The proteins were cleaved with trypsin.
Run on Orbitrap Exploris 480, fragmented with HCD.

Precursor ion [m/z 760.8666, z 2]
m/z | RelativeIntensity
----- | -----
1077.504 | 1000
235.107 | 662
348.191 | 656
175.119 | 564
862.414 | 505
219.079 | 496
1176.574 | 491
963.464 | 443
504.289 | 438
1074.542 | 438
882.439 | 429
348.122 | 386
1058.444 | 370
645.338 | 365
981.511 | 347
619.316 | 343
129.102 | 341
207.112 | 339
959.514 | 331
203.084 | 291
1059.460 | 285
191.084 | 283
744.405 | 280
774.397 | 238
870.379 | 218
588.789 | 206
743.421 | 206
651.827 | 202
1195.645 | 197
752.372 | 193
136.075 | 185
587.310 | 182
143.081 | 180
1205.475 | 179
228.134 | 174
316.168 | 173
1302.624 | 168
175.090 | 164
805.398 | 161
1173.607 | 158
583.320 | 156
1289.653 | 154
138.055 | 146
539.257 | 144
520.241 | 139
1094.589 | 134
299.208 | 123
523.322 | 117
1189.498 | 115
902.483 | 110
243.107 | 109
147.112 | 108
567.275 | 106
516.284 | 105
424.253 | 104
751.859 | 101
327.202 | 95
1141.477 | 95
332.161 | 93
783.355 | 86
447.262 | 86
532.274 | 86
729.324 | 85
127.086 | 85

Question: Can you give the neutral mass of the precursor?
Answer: 1519.719 Da, which is the difference m/z − 1.00728 multiplied by 2.

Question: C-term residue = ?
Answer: R (arginine).

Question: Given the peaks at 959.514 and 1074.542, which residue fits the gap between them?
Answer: For a gap of 115.028, the match is aspartate (D), with residue mass 115.027.

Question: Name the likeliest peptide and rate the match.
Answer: SMEVDGKEIEIDR (0.99)

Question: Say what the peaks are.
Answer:
175.12	y(1)
191.08	a(2)
219.08	b(2)
348.12	b(3)
532.27	y(4)
587.31	y(10)^2+
651.83	y(11)^2+
729.32	b(7)-18
751.86	p-18^2+
774.40	y(6)
959.51	y(8)
1074.54	y(9)
1173.61	y(10)
Looks chimeric with: AMIM(+15.99)GMSSEAGYEK (2+), giving y(1) 147.11, b(2) 203.08, b(3) 316.17, y(5) 567.28, y(7) 783.36, y(8) 870.38, y(10) 1058.44, y(11) 1205.48